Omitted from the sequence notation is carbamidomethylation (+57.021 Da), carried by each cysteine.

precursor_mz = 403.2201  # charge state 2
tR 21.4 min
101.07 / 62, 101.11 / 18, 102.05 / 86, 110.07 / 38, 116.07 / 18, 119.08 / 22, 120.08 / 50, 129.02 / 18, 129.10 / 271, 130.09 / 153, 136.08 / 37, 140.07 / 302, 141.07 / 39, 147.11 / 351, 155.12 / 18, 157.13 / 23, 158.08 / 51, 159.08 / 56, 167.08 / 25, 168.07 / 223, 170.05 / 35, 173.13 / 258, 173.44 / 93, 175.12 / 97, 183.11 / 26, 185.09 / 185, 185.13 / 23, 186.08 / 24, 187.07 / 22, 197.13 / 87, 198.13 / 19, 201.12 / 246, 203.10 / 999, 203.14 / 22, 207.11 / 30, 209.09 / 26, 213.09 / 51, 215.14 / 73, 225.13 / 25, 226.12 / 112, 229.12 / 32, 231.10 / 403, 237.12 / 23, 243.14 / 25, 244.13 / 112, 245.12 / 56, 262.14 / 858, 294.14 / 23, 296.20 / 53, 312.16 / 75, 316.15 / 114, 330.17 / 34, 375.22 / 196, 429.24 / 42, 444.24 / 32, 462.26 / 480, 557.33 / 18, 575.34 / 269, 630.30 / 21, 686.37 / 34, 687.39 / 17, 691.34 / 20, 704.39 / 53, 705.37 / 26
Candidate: TEISIDK
Match confidence: 0.99
PTMs: none
Theoretical neutral mass: 804.4229 Da
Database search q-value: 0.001
From protein: MORN repeat protein (HMPREF0397_0213, D5RAH8)
Neutral mass: 804.426 Da
Order taken from the database: none
Identified fragments: 101.11 (immonium K) | 102.05 (immonium E) | 129.10 (y1-18) | 130.09 (y1-17) | 147.11 (y1) | 173.13 (int. IS-28) | 183.11 (int. IS-18) | 201.12 (int. IS) | 203.10 (a2) | 213.09 (b2-18) | 215.14 (int. EI-28) | 225.13 (int. EI-18) | 229.12 (int. ID) | 231.10 (b2) | 243.14 (int. EI) | 244.13 (y2-18) | 245.12 (y2-17) | 262.14 (y2) | 312.16 (int. EIS-18) | 316.15 (int. SID) | 330.17 (int. EIS) | 375.22 (y3) | 462.26 (y4) | 557.33 (y5-18) | 575.34 (y5) | 686.37 (y6-18) | 704.39 (y6)

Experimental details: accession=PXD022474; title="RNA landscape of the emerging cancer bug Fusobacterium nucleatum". Sampled organism(s): Fusobacterium nucleatum subsp. nucleatum ATCC 23726. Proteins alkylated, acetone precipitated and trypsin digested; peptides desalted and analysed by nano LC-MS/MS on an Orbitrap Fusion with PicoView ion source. Recorded for this sample: strain: ATCC 23726. Digestion of the proteins employed trypsin. Mass spectrometer Orbitrap Fusion, fragmentation HCD.